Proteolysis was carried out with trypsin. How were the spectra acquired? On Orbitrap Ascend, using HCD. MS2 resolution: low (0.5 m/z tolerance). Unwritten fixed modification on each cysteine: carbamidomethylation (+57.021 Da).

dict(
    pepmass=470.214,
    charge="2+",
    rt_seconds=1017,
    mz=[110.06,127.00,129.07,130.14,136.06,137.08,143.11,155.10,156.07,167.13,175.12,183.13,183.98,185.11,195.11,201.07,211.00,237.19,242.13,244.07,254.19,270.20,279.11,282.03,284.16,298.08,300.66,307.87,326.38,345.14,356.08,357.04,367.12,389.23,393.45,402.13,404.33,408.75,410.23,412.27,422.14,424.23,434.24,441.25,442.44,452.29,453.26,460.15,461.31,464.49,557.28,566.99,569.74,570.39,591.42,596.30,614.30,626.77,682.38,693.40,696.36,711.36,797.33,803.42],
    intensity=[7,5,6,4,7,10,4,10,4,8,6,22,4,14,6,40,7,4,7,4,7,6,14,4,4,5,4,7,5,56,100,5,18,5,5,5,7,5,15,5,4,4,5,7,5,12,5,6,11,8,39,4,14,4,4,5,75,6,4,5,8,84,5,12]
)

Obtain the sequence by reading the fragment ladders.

With a charge of 2+, the precursor at m/z 470.214 amounts to 938.413 Da as a neutral molecule.

y ladder (C-terminus first), start = water + proton (19.018):
y(n) 185.11: +166.09 = residues left unassigned
y(n) 345.14: +160.03 = C(+57.02)
y(n) 460.15: +115.01 = D
y(n) 557.28: +97.13 = P
y(n) 614.30: +57.02 = G
y(n) 711.36: +97.06 = P
The gap from the last y ion to the whole peptide (MH+) is 228.06, which corresponds to possibly D + L/I, or E + V, or M + P, or N + N (order not shown)

The steps fix <gap 228.06>PGPDC<gap 166.09>, where a mass stands for residues that they leave open.

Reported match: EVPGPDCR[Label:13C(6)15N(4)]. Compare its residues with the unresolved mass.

228.06 = EV (calculated 228.111)
166.09 = R[Label:13C(6)15N(4)] (calculated 166.109)
The peptide's calculated mass is 938.416 Da.

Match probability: 99%
Fragment assignments: 167.13 [y1-H2O]; 185.11 [y1]; 201.07 [a2]; 279.11 [y4++]; 345.14 [y2]; 356.08 [y6++]; 452.29 [a5]; 460.15 [y3]; 461.31 [parent-H2O++]; 557.28 [y4]; 596.30 [y5-H2O]; 614.30 [y5]; 693.40 [y6-H2O]; 711.36 [y6]